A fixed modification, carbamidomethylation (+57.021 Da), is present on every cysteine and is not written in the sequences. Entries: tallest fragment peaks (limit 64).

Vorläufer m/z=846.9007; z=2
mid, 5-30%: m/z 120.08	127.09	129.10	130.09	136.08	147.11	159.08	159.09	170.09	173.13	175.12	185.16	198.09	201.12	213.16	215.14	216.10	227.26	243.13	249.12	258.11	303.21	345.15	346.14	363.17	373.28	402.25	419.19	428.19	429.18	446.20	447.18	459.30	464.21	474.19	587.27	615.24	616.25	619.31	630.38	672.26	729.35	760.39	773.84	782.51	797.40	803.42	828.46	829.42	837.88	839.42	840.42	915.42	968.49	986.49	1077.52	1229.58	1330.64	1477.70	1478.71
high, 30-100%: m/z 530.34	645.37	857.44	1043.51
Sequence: QSFTWGEPDDAGVRK (99%)
Modified residues: none
Calculated mass: 1691.7903 Da
Precursor mass error: -2.1 ppm
Matched intensity: 67%
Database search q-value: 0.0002
Observed mass: 1691.787 Da
Annotation:
120.08 → immonium F
129.10 → y_1-H2O
130.09 → y_1-NH3
147.11 → y_1
159.09 → immonium W
198.09 → b_2-H2O
216.10 → b_2
249.12 → internal FT
303.21 → y_2
345.15 → b_3-H2O
346.14 → b_3-NH3
363.17 → b_3
446.20 → b_4-H2O
447.18 → b_4-NH3
459.30 → y_4
464.21 → b_4
530.34 → y_5
645.37 → y_6
760.39 → y_7
773.84 → b_14²⁺
837.88 → prec-H2O²⁺
839.42 → y_8-H2O
840.42 → y_8-NH3
857.44 → y_8
968.49 → y_9-H2O
986.49 → y_9
1043.51 → y_10
1229.58 → y_11
1330.64 → y_12
1477.70 → y_13
1478.71 → y_13 isotope

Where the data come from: Cleavage enzyme: trypsin. MS/MS on Q Exactive Plus, fragmentation by HCD.